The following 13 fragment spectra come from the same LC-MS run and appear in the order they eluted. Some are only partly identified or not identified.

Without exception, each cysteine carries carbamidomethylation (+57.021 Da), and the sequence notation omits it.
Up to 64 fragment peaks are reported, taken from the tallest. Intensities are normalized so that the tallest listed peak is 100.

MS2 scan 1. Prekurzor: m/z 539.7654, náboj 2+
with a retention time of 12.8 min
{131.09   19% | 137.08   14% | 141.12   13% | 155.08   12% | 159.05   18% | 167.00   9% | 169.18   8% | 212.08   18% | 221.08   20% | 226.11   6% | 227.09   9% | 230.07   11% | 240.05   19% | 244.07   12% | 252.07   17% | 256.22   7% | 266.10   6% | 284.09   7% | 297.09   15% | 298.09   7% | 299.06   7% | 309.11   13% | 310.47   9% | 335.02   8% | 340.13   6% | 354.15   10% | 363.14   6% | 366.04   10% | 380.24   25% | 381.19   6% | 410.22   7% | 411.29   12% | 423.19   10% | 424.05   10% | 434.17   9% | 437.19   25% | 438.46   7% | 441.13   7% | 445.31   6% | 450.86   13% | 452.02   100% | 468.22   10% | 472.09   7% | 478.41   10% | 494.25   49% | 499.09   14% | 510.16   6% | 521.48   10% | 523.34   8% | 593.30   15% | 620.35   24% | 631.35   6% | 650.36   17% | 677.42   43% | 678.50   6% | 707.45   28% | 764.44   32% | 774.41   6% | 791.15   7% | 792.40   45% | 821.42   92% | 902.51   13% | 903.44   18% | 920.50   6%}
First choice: SAQDGPAPAEK(+8.01)
Assignment confidence: 99%
Formula: C38[13C]6H71N11[15N]2O18; Precursor mass error: -1.8 ppm; Precursor neutral mass: 1077.516 Da; Order not fixed by the main ion series: S1-A2, A7-A9
Labelled peaks:
y8: 792.40
y7: 677.42
y6: 620.35
a2: 131.09
y9-NH3: 903.44
b2: 159.05
y1-H2O: 137.08
b2-H2O: 141.12
y1: 155.08
y5: 523.34
y2: 284.09
b5-H2O: 441.13
y8-H2O: 774.41
y9: 920.50
y2-H2O: 266.10
y7 isotope: 678.50

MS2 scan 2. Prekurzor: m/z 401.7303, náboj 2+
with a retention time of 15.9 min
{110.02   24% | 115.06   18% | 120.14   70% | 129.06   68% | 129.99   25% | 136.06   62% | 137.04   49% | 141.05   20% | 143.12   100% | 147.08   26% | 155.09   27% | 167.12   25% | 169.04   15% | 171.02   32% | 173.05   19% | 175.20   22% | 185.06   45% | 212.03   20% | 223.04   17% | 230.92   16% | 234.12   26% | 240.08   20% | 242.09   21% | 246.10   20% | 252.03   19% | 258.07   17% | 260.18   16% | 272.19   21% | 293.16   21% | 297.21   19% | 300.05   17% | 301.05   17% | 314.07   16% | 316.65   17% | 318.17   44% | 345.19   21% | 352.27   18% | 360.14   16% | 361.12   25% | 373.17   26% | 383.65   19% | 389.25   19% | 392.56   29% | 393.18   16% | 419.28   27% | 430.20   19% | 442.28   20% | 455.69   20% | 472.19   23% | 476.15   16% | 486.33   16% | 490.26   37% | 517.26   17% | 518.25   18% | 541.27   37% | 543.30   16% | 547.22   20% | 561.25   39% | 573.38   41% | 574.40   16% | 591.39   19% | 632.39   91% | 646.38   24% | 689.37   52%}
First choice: AVAAATYK(+8.01)
Assignment confidence: 98%
Formula: C30[13C]6H59N7[15N]2O11; Precursor mass error: -1.9 ppm; Precursor neutral mass: 801.446 Da; Order not fixed by the main ion series: A1-V2
Labelled peaks:
a2: 143.12
y6: 632.39
imm. Y: 136.06
y2: 318.17
y5: 561.25
y4: 490.26
b2: 171.02
y1: 155.09
y3: 419.28
y4-H2O: 472.19
b3: 242.09
y6 2+: 316.65
y5-H2O: 543.30

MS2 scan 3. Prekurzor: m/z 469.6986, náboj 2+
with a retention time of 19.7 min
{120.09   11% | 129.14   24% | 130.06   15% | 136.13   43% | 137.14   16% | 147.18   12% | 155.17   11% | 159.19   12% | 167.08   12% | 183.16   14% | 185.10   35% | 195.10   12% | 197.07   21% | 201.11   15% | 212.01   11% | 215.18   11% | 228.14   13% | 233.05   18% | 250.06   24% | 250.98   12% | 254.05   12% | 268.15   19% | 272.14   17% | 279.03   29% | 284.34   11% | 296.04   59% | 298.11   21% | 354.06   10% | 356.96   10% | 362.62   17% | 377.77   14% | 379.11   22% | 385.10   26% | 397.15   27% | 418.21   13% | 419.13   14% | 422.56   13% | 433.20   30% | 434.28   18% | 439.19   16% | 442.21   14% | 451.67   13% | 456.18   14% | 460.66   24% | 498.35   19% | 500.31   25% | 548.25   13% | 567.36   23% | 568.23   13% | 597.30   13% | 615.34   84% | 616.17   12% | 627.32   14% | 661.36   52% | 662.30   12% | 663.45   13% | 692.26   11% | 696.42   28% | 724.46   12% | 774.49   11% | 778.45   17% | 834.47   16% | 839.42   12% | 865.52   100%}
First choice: CYDDLSR(+10.01)
Assignment confidence: 99%
Formula: C31[13C]6H57N7[15N]4O15S; Precursor mass error: -1.3 ppm; Precursor neutral mass: 937.383 Da; Order not fixed by the main ion series: none
Labelled peaks:
y5: 615.34
a2: 296.04
imm. Y: 136.13
y1: 185.10
y3: 385.10
y4: 500.31
p-H2O 2+: 460.66
y2: 272.14
y6: 778.45
b3: 439.19
y5 isotope: 616.17
y1-H2O: 167.08

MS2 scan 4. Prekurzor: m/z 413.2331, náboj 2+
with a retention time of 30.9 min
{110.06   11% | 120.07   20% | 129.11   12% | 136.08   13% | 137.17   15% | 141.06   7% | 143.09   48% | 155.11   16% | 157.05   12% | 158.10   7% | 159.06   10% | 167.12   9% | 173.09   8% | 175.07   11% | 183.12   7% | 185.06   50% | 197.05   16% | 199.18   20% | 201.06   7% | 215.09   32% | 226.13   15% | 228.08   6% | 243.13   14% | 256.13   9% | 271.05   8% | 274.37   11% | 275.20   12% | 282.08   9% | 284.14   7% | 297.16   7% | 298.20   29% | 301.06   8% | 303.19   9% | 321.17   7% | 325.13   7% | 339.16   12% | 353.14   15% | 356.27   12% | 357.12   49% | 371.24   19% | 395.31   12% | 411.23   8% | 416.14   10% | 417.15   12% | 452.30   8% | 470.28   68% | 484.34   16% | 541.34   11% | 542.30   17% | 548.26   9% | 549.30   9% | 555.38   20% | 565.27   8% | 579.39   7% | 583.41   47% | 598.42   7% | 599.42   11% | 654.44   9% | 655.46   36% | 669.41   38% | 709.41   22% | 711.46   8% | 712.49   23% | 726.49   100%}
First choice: VGNALWR(+10.01)
Assignment confidence: 99%
Formula: C31[13C]6H58N8[15N]4O9; Precursor mass error: -1.9 ppm; Precursor neutral mass: 824.452 Da; Order not fixed by the main ion series: none
Labelled peaks:
y6: 726.49
y1: 185.06
y5: 669.41
y6-NH3: 709.41
y4: 555.38
y2: 371.24
y3: 484.34
a3: 243.13
a2: 129.11
b2: 157.05
imm. W: 159.06
y1-H2O: 167.12
b3: 271.05
b4-NH3: 325.13

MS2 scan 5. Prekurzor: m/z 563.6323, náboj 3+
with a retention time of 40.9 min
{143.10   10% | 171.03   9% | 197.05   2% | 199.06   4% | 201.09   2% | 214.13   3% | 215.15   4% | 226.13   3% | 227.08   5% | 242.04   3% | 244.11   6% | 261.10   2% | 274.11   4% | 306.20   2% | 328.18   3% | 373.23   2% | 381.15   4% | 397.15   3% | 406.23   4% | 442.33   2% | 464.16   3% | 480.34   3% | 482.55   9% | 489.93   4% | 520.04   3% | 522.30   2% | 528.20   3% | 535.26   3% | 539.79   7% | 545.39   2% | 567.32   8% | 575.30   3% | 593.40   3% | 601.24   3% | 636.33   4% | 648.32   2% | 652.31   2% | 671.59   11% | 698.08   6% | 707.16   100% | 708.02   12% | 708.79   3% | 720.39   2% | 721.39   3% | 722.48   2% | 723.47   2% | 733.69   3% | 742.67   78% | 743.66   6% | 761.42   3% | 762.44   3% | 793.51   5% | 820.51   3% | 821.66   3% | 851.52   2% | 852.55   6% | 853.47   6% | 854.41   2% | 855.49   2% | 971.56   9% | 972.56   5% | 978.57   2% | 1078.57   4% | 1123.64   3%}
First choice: TPEIVAPQSAHAAFNK(+8.01)
Assignment confidence: 55%
Precursor neutral mass: 1687.875 Da
Labelled peaks:
y9-H2O 2+ or y9-NH3 2+: 482.55
a2: 171.03
y10 2+: 539.79
y10: 1078.57
b2: 199.06
b3: 328.18
y11 2+: 575.30
b5-H2O: 522.30

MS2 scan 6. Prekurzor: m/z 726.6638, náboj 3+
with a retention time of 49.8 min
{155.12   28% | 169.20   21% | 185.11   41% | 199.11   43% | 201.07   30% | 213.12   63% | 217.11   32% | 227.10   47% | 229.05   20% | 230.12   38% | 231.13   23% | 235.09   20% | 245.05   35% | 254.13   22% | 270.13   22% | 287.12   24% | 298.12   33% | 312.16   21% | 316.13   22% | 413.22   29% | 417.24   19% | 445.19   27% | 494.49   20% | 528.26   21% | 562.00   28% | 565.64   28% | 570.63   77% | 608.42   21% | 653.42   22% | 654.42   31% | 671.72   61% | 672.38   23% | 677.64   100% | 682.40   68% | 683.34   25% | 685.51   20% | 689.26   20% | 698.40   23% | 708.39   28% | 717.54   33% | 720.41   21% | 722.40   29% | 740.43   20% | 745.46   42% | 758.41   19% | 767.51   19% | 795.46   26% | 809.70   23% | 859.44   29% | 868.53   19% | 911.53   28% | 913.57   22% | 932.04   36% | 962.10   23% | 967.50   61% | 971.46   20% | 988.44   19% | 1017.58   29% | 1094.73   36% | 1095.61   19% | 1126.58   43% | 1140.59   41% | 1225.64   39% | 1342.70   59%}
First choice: FPAEDEFPDLSAHNNHMAK(+8.01)
Assignment confidence: 99%
Formula: C89[13C]6H136N24[15N]2O31S; Precursor mass error: -1.5 ppm; Precursor neutral mass: 2176.970 Da; Order not fixed by the main ion series: D5-E6, P8-D9, S11-A12, M17-A18
Labelled peaks:
y18 3+: 677.64
y12 2+: 671.72
y17 2+: 967.50
y12: 1342.70
b2-H2O: 227.10
y13 2+: 745.46
y16 2+: 932.04
b2: 245.05
b3-H2O: 298.12
a2: 217.11
y6: 722.40
y7: 859.44
y9: 1017.58
y1: 155.12
y10 2+: 565.64
b16 2+: 911.53
b4: 445.19
b3: 316.13
y5: 608.42
b6: 689.26
y4: 494.49
a4: 417.24

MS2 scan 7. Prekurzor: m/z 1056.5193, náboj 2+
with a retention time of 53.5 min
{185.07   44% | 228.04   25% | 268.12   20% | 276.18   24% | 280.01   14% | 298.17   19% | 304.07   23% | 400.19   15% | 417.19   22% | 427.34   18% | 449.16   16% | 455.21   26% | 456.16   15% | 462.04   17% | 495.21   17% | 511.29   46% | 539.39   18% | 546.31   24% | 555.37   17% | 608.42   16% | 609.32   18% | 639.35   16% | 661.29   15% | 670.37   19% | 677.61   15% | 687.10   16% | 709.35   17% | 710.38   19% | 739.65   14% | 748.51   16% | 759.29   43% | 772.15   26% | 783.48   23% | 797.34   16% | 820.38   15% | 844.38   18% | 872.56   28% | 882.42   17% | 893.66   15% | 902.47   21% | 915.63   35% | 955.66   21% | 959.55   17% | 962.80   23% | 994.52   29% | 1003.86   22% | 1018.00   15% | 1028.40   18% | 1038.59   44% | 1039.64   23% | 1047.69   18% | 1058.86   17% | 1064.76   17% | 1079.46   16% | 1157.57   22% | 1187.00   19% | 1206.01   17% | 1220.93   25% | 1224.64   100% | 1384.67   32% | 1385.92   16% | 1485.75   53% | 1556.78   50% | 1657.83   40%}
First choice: GGINLTATCPQSELDAETVK(+8.01)
Assignment confidence: 99%
Formula: C81[13C]6H146N22[15N]2O34S; Precursor mass error: -2.6 ppm; Precursor neutral mass: 2111.024 Da; Order not fixed by the main ion series: G1-I3, N4-L5, P10-E13, A16-K20
Labelled peaks:
y11: 1224.64
y13: 1485.75
y14: 1556.78
y15: 1657.83
y12: 1384.67
b5: 455.21
b3: 228.04
y7: 783.48
b8-H2O: 710.38
y6: 670.37
p-H2O 2+: 1047.69
b7-H2O: 609.32
a5: 427.34
b6-NH3: 539.39
y5: 555.37

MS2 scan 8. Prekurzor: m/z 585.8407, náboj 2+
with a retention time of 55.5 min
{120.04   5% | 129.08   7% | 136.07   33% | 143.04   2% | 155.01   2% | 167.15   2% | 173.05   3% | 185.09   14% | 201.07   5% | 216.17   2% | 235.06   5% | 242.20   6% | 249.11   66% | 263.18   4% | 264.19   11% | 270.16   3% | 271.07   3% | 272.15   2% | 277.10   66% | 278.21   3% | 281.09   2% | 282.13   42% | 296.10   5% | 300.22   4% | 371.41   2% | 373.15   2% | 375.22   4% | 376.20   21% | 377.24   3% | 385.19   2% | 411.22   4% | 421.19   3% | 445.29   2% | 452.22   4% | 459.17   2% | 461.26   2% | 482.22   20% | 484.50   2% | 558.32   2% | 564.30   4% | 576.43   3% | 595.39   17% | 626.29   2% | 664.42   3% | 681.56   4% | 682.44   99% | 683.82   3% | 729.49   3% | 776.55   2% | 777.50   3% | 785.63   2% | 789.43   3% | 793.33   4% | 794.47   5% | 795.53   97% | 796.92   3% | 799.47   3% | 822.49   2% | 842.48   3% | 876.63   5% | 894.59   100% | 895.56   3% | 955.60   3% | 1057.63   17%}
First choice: IYVISLAEPR(+10.01)
Assignment confidence: 99%
Formula: C48[13C]6H89N9[15N]4O15; Precursor mass error: -1.3 ppm; Precursor neutral mass: 1169.667 Da; Order not fixed by the main ion series: none
Labelled peaks:
y8: 894.59
y6: 682.44
y7: 795.53
a2: 249.11
b2: 277.10
y2: 282.13
imm. Y: 136.07
b3: 376.20
y4: 482.22
y9: 1057.63
y5: 595.39
y1: 185.09
y2-H2O: 264.19
y3: 411.22
y8 isotope: 895.56
y6-H2O: 664.42
y7-H2O: 777.50
b5: 576.43
b3 isotope: 377.24
b5-H2O: 558.32
a4: 461.26
y1-H2O: 167.15

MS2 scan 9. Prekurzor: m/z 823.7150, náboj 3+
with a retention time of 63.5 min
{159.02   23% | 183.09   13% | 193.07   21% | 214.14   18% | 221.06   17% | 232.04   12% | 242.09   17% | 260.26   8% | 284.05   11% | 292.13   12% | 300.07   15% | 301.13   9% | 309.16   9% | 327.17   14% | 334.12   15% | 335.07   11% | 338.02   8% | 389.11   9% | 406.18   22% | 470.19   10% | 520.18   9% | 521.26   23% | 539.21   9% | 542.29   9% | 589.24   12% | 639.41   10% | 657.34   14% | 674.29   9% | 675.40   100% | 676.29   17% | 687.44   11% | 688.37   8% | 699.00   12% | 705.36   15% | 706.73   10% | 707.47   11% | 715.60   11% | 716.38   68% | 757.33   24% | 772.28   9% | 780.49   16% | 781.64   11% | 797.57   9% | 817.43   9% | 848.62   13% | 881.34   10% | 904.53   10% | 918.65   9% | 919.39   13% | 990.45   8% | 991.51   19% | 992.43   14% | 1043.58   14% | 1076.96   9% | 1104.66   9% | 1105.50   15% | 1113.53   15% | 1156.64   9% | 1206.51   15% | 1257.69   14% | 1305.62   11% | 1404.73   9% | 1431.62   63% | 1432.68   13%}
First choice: GYIWNYGAIPQTWEDPGHNDK(+8.01)
Assignment confidence: 99%
Formula: C107[13C]6H153N27[15N]2O34; Precursor mass error: -1.8 ppm; Precursor neutral mass: 2468.123 Da; Order not fixed by the main ion series: G1-Y2, Y6-I9, P10-T12, E14-D15, P16-G17, N19-K21
Labelled peaks:
y6: 675.40
y12 2+: 716.38
y12: 1431.62
y4: 521.26
imm. W: 159.02
a2: 193.07
b2: 221.06
y6 isotope: 676.29
y9: 1105.50
b3: 334.12
y10 or y20 2+: 1206.51
b18 2+: 1043.58
y6-H2O: 657.34
y8: 919.39
y12 isotope: 1432.68
y16 2+: 918.65
b4: 520.18

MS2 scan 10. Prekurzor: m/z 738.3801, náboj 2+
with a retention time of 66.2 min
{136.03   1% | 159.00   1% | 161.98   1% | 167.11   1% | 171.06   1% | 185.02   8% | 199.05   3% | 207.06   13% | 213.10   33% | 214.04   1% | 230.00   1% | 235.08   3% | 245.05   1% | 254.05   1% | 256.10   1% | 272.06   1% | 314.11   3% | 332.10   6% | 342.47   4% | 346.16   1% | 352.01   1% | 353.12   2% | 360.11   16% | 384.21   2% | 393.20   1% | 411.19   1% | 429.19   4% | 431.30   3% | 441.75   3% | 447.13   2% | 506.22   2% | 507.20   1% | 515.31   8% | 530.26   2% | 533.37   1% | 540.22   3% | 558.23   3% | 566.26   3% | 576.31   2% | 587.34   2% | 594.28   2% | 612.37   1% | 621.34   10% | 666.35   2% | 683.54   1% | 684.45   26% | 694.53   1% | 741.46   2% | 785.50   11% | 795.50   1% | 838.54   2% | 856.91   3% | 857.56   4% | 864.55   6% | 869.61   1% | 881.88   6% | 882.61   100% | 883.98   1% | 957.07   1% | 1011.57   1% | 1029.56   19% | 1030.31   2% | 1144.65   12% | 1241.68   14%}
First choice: SFPDFPTPGVVFR(+10.01)
Assignment confidence: 99%
Formula: C65[13C]6H100N12[15N]4O18; Precursor mass error: -1.9 ppm; Precursor neutral mass: 1474.746 Da; Order not fixed by the main ion series: S1-F2, P3-D4, G9-V10, V11-F12
Labelled peaks:
y8: 882.61
y6: 684.45
y9: 1029.56
y11: 1241.68
a2: 207.06
y10 or b11: 1144.65
y7: 785.50
y11 2+: 621.34
y9 2+: 515.31
y1: 185.02
y8-H2O: 864.55
b4-H2O: 429.19
b2: 235.08
y3: 431.30
a5: 566.26
y8 2+: 441.75
y5: 587.34
b4: 447.13

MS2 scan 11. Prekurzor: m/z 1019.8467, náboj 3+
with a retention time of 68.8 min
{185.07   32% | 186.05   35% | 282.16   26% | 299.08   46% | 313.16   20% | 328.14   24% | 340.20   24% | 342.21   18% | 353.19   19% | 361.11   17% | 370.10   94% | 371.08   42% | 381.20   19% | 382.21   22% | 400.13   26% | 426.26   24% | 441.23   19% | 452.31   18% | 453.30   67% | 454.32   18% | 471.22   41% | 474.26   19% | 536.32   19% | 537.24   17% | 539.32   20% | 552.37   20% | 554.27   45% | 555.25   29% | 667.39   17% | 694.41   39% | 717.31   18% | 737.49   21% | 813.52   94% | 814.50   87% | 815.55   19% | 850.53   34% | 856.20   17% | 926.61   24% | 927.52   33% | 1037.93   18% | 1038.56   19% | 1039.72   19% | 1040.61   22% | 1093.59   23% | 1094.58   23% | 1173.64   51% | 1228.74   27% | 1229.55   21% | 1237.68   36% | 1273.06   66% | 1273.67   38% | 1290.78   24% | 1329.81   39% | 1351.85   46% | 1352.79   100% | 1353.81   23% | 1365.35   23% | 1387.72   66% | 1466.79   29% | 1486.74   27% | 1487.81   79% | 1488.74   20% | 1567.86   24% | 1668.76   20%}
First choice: LGGTALAQCFSQLGEHPPDLDLPENLVR(+10.01)
Assignment confidence: 99%
Formula: C127[13C]6H211N33[15N]4O43S; Precursor mass error: -2.7 ppm; Precursor neutral mass: 3056.518 Da; Order not fixed by the main ion series: L1-T4, F10-L13, G14-H16, P18-D21, P23-V27
Labelled peaks:
y22 2+: 1273.06
y12: 1387.72
y20 2+: 1173.64
y23 2+: 1329.81
y21 2+: 1237.68
y7: 850.53
y1: 185.07
y21-H2O 2+: 1228.74
b5: 400.13
y11: 1290.78
y19 2+: 1093.59
y24 2+: 1365.35
b5-H2O: 382.21
y6: 737.49
b20-H2O 2+: 1037.93
y15 2+: 856.20

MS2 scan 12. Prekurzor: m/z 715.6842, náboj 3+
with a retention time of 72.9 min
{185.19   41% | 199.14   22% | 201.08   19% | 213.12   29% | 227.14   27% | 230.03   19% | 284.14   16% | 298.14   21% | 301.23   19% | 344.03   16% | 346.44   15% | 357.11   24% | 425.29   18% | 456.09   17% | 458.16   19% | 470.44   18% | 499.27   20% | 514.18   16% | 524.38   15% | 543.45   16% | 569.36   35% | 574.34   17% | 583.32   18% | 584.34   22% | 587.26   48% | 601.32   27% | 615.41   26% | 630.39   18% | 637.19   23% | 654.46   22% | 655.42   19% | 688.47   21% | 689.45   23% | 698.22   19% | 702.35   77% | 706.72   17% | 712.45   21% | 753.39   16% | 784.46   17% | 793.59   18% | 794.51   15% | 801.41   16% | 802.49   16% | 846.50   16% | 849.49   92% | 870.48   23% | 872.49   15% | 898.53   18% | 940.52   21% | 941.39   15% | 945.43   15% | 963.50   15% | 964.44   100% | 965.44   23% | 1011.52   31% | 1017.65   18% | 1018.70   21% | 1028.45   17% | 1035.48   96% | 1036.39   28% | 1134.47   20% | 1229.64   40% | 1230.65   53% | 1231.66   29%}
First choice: ILLDQVEEAVADFDECIR(+10.01)
Assignment confidence: 99%
Formula: C86[13C]6H147N19[15N]4O33S; Precursor mass error: -1.3 ppm; Precursor neutral mass: 2144.031 Da; Order not fixed by the main ion series: L3-Q5, V6-E8
Labelled peaks:
y7: 964.44
y8: 1035.48
y6: 849.49
y5: 702.35
y4: 587.26
y1: 185.19
b9: 1011.52
y8 isotope: 1036.39
b2: 227.14
y7 isotope: 965.44
a2: 199.14
a6: 654.46
y2: 298.14
b8: 940.52
y9: 1134.47
y3: 458.16
y6 2+: 425.29
b5: 583.32
b8 isotope: 941.39

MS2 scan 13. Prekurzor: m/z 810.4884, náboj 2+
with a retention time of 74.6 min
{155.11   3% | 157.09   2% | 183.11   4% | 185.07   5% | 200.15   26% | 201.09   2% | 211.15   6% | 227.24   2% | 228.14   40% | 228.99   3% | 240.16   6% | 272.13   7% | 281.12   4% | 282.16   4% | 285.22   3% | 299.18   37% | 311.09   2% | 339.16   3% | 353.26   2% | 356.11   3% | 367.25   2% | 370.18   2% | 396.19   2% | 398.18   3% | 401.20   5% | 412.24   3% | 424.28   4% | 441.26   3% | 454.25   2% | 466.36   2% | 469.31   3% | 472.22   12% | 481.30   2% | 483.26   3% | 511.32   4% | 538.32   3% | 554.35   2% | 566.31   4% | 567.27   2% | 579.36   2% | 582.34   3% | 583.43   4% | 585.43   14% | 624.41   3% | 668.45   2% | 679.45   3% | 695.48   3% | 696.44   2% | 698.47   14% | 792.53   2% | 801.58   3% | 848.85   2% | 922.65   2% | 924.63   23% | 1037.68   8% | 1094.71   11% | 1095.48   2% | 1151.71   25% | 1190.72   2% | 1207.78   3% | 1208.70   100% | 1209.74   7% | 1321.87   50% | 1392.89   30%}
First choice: NLALGGGLLLLLAESR(+10.01)
Assignment confidence: 99%
Formula: C66[13C]6H128N16[15N]4O21; Precursor mass error: -1.4 ppm; Precursor neutral mass: 1618.962 Da; Order not fixed by the main ion series: N1-L2
Labelled peaks:
y12: 1208.70
y13: 1321.87
b2: 228.14
b3: 299.18
y14: 1392.89
a2: 200.15
y11: 1151.71
y8: 924.63
y6: 698.47
y5: 585.43
y4: 472.22
y10: 1094.71
y9: 1037.68
y2: 272.13
y12 isotope: 1209.74
b2-NH3: 211.15
y3: 401.20
y1: 185.07
b3-NH3: 282.16
b3-H2O: 281.12
b7-NH3: 566.31
b7: 583.43
b8-NH3: 679.45
b4: 412.24
p-H2O 2+: 801.58
b5: 469.31
a5: 441.26
y4-H2O: 454.25
b8: 696.44
b9-NH3: 792.53
y12-H2O: 1190.72
b10: 922.65

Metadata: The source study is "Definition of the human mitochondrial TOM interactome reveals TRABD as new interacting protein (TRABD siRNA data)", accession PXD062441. The sample was sourced from Homo sapiens. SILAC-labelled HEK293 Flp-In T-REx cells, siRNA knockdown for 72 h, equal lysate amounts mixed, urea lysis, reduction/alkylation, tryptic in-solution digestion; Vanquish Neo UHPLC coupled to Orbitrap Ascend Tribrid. Experimental condition: strain: HEK293 Flp-In T-REx; material: whole cell lysate; medium: SILAC DMEM high glucose with 10% dialyzed FBS; time: 72 h after siRNA transfection; silac mix: TRABD siRNA versus non-targeting siRNA. The proteins underwent trypsin digestion. Fragmentation by HCD; spectra measured on Orbitrap Ascend. Low-resolution MS/MS; allow 0.5 m/z on fragment masses.